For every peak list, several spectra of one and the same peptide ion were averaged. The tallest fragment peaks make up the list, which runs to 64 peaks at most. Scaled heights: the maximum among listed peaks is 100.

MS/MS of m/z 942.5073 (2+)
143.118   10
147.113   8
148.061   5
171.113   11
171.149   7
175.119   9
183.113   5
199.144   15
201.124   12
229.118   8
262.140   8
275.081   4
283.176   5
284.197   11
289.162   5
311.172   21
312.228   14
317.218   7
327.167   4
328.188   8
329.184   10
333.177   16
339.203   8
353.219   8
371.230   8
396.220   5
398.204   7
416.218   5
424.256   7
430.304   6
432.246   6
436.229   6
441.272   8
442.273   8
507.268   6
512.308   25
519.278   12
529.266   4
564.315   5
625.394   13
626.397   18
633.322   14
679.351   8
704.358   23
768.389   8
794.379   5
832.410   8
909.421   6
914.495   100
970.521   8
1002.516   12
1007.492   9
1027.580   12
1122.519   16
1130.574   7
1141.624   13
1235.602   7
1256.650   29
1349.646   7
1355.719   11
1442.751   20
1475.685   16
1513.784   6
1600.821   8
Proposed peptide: GLISASVDNLPIANSVADK
Confidence: firm, 99%
PTMs: none
Elemental formula: C81H138N22O29
Bond coverage: 16 of 18
Order taken from the database: G1-L2, P11-I12
Fragment assignments: 143.118 [a2] | 147.113 [y1] | 171.113 [b2] | 183.113 [internal IS-18] | 201.124 [internal IS] | 262.140 [y2] | 284.197 [b3] | 333.177 [y3] | 353.219 [b4-18] | 371.230 [b4] | 396.220 [internal PIAN] | 424.256 [b5-18] | 432.246 [y4] | 519.278 [y5] | 633.322 [y6] | 704.358 [y7] | 914.495 [y9] | 970.521 [b10] | 1027.580 [y10] | 1141.624 [y11] | 1256.650 [y12] | 1355.719 [y13] | 1442.751 [y14] | 1513.784 [y15] | 1600.821 [y16]

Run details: Taxonomy: Escherichia coli. Which fragmentation method? HCD.